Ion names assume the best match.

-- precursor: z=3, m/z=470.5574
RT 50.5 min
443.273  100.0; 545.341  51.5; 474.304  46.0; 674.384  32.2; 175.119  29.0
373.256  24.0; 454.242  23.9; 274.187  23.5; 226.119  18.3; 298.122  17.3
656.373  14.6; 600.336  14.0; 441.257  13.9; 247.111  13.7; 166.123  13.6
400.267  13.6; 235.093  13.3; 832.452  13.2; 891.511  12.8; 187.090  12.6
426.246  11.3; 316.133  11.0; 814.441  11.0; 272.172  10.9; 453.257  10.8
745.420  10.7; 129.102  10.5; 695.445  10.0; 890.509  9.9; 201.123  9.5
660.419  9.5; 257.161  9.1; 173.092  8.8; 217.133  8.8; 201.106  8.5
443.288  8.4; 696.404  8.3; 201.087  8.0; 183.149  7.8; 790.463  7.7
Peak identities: 175.119 is y1, 274.187 is y2, 373.256 is y3, 474.304 is y4, 545.341 is y5, 674.384 is y6, 745.420 is y7, 832.452 is y8, 257.161 is y2-NH3, 656.373 is y6-H2O, 814.441 is y8-H2O, 235.093 is a2, 173.092 is int(AT), 201.087 is int(AE), 201.123 is int(TV), 298.122 is int(MSP-H2O), 316.133 is int(MSP)
Top hit: MMSPMSAEATVVR (confidence 99%)
Mods: none
Molecular formula: C57H100N16O19S3
Precursor error: -0.6 ppm
Matched intensity: 48%
Cleavages seen: 8 of 12
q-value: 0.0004
Source protein: Lon protease (lon, P0A9M0)

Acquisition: Origin (species): Escherichia coli. Anti-FLAG pulldown with TEV elution; sulfo-SDA crosslinking (50-1000 µM) with UV stimulation at 365 nm; LysC/trypsin digestion; Superdex peptide SEC fractionation; nanoLC on 50 cm EASY-Spray C18; Orbitrap Fusion Lumos DDA with HCD; xiSEARCH. Conditions of this sample: run type: fraction series; strain: K12; material: affinity pull-down eluate from cell lysate; genotype: SPA-tagged nusG; treatment: anti-FLAG pull-down, bait NusG; extract: sulfo-SDA crosslinked tryptic peptides, peptide size exclusion fraction; fraction: SEC fraction 10. Digested with trypsin. Instrument: Orbitrap Fusion Lumos.